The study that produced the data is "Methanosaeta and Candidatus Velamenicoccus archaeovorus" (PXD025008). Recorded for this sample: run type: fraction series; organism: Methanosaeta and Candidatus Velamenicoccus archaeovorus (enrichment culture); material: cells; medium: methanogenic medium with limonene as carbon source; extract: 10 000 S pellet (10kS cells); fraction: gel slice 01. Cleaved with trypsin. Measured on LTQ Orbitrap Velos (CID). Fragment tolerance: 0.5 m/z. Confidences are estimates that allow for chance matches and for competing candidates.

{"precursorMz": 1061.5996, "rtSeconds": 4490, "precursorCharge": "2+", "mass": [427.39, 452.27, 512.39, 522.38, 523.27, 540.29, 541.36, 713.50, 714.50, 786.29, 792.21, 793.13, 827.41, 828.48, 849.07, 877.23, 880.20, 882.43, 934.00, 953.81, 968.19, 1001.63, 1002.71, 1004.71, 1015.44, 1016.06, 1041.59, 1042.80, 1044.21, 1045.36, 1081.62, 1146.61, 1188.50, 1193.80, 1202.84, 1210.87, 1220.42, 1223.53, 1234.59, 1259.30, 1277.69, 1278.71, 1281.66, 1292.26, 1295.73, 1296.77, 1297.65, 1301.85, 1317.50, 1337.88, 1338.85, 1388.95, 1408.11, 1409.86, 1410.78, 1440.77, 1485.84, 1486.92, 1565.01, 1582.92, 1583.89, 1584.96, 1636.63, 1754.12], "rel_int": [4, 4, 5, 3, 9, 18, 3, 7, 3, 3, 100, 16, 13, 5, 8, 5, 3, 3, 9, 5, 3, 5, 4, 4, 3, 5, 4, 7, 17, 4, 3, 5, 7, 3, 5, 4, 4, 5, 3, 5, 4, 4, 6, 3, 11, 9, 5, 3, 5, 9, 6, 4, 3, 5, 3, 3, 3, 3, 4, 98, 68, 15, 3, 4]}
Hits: {"GAQLGLPPSLFTINPQDIIK": "very strong"}
Modified residues: none; Molecular formula: C98H160N24O28; Error: +0.6 ppm; Matched intensity: 64%; Cleavages seen: 7 of 19; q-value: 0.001
Fragment annotation: a6 = 512.39 | b6-H2O = 522.38 | b6-NH3 = 523.27 | b6 = 540.29 | b6 M+1 = 541.36 | y6 = 713.50 | y6 M+1 = 714.50 | y14++ = 792.21 | y7 = 827.41 | y7 M+1 = 828.48 | y17++ = 934.00 | y9 = 1041.59 | b11 = 1081.62 | b13-H2O = 1277.69 | b13 = 1295.73 | b13 M+1 = 1296.77 | y11 = 1301.85 | b14 = 1409.86 | b14 M+1 = 1410.78 | y13 = 1485.84 | y13 M+1 = 1486.92 | y14 = 1582.92 | y14 M+1 = 1583.89